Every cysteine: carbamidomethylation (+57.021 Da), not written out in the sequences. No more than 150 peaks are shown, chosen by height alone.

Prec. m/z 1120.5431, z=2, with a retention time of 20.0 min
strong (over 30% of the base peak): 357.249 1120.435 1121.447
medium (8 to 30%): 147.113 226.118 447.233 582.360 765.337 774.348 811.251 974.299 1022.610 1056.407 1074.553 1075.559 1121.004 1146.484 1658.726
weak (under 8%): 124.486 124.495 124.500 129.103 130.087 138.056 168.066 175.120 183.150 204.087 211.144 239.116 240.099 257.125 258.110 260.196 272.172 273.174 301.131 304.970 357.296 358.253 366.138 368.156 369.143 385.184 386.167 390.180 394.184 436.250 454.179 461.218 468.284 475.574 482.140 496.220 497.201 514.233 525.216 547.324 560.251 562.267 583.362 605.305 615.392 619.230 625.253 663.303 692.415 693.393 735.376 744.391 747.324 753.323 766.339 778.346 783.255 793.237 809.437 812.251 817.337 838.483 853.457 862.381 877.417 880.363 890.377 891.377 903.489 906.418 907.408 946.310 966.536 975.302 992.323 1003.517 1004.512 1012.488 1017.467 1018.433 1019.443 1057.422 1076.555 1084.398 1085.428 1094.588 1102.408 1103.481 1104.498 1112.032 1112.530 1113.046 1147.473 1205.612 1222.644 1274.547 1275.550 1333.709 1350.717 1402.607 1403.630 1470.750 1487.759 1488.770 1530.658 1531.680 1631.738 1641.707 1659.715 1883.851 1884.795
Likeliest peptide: (-17.03)-QQEQQQHQQQQQQPQPLK
Estimated confidence: very high
Elemental formula: C93H146N32O33 | Calculated mass: 2239.0730 Da | Precursor error: -0.6 ppm | Explained intensity: 36% | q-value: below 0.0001 | Taxon: Mus musculus | Precursor neutral mass: 2239.072 Da
Ion assignments:
147.113 y1
260.196 y2
357.249 y3
582.360 y5
838.483 y7
966.536 y8
1094.588 y9
1222.644 y10
1350.717 y11
1487.759 y12
744.391 y12 2+
240.099 b2
369.143 b3
497.201 b4
625.253 b5
753.323 b6
890.377 b7
1018.433 b8
1146.484 b9
1274.547 b10
1402.607 b11
1530.658 b12
1658.726 b13
1883.851 b15
129.103 y1-H2O
130.087 y1-NH3
468.284 y4-NH3
693.393 y6-NH3
1205.612 y10-NH3
1333.709 y11-NH3
1470.750 y12-NH3
1641.707 b13-NH3
862.381 a7
1112.032 p-NH3 2+
183.150 internal PL-CO
211.144 internal PL
226.118 internal QP
257.125 internal QQ
258.110 internal QE
368.156 internal QEQ-H2O
385.184 internal QQQ
386.167 internal QEQ
394.184 internal QQH
358.253 y3 isotope
583.362 y5 isotope
891.377 b7 isotope
1019.443 b8 isotope
1112.530 p-NH3 2+ isotope
1275.550 b10 isotope
1488.770 y12 isotope

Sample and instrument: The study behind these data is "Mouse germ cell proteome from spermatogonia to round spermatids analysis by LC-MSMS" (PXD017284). Sample from Mus musculus. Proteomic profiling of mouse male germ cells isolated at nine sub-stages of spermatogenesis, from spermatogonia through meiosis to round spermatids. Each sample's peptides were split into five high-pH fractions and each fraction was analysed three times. Digestion protease: trypsin. The spectra come from Q Exactive HF, and fragmentation was by HCD.